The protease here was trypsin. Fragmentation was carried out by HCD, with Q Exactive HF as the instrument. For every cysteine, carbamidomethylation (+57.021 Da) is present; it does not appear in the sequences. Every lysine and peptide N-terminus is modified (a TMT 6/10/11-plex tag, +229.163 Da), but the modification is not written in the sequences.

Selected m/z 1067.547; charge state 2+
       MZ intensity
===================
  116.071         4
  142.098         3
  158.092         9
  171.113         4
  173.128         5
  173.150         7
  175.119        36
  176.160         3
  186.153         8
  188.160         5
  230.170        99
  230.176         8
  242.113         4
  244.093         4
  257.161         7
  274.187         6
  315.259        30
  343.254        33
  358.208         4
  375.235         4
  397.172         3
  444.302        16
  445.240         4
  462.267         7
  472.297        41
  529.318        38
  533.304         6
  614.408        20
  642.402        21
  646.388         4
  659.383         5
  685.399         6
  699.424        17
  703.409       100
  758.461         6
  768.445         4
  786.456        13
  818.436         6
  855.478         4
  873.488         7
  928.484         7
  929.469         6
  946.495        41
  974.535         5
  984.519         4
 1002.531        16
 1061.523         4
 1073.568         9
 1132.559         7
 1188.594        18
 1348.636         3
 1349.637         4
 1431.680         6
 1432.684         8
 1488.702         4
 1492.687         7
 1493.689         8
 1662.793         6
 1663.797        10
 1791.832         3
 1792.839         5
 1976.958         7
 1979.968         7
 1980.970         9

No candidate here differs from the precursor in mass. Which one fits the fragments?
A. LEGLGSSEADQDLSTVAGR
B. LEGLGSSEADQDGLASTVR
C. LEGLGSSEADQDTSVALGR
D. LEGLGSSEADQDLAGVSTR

LEGLGSSEADQDGLASTVR (B).

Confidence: very strong, 99%
Ions assigned: 703.41 y7, 230.17 cleaved tag, 472.30 b2, 946.50 y9, 529.32 b3, 175.12 y1, 343.25 b1, 315.26 a1, 642.40 b4, 614.41 a4, 1188.59 b10, 699.42 b5, 444.30 a2, 1002.53 b8, 786.46 b6, 1663.80 y17 isotope, 1073.57 b9, 158.09 y1-NH3, 1493.69 y15 isotope, 1432.68 b12 isotope, 1492.69 y15, 257.16 y2-NH3, 1132.56 y11, 928.48 y9-H2O, 873.49 b7, 462.27 y4, 1431.68 b12, 685.40 y7-H2O, 1662.79 y17, 758.46 a6, 929.47 y9-NH3, 274.19 y2, 818.44 y8, 533.30 y5, 1792.84 y18 isotope, 974.54 a8, 855.48 b7-H2O, 244.09 internal-DQ, 375.24 y3, 445.24 y4-NH3, 646.39 y6, 1061.52 y10, 768.45 b6-H2O, 984.52 b8-H2O, 1349.64 y13 isotope, 358.21 y3-NH3, 171.11 internal-GL, 1488.70 b13, 1791.83 y18, 1348.64 y13